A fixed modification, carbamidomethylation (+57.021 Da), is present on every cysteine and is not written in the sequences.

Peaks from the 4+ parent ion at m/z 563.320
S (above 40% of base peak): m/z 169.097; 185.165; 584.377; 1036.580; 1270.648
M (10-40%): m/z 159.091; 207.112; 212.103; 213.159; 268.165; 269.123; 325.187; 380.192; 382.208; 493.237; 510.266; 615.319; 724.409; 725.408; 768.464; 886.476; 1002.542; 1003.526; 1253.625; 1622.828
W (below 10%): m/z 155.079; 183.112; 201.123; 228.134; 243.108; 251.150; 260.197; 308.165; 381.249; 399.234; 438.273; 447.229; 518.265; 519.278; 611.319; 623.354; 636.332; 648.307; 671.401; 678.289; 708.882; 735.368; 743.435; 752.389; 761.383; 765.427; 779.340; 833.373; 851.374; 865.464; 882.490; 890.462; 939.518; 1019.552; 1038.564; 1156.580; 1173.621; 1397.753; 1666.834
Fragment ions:
260.197 → y2 +LK
584.377 → y5 +PNL
671.401 → y6 +S
768.464 → y7 +P
882.490 → y8 +N
939.518 → y9 +G
1036.580 → y10 +P
1173.621 → y11 +H
1019.552 → y19++
213.159 → b2 +IV
381.249 → b4 +PA
865.464 → y8-NH3
1397.753 → y13-H2O
185.165 → a2
169.097 → internal-PA
212.103 → internal-NP
228.134 → internal-NL
243.108 → internal-NQ
251.150 → internal-LH
268.165 → internal-VPA
269.123 → internal-PGN
325.187 → internal-PNL
380.192 → internal-ELH
382.208 → internal-PAVN
438.273 → internal-PNLL
510.266 → internal-PAVNQ
623.354 → internal-PAVNQI
Leading candidate: IVPAVNQIELHPGNPSPNLLK (prob. 99%)
Formula: C102H168N28O29
Monoisotopic mass: 2249.2532 Da
Bonds covered: 10 of 20
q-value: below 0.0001
Protein match: NADP-dependent oxidoreductase domain-containing protein (SMACR_01090, A0A8S8ZGU4)
Organism: Sordaria macrospora
Residues the ladder does not order: I1-V2, P3-A4, V5-L10, P17-L19, L20-K21
Probable second peptide in the scan: LM[+15.9949]VPPGLLATGTDEEK, 3+, precursor 562.96. Ions: b6 611.319, y6 678.289, b7 724.409, y7 779.340

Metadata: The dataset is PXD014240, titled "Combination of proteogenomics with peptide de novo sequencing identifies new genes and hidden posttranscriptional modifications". Source organism: Sordaria macrospora. Recorded for this sample: strain: R19027 (wild type); genotype: wild type; genome: PRJNA391581; material: mycelium; time: 7 days; medium: BMM liquid medium; method: trypsin digestion, pH 8. Proteolysis was carried out with trypsin.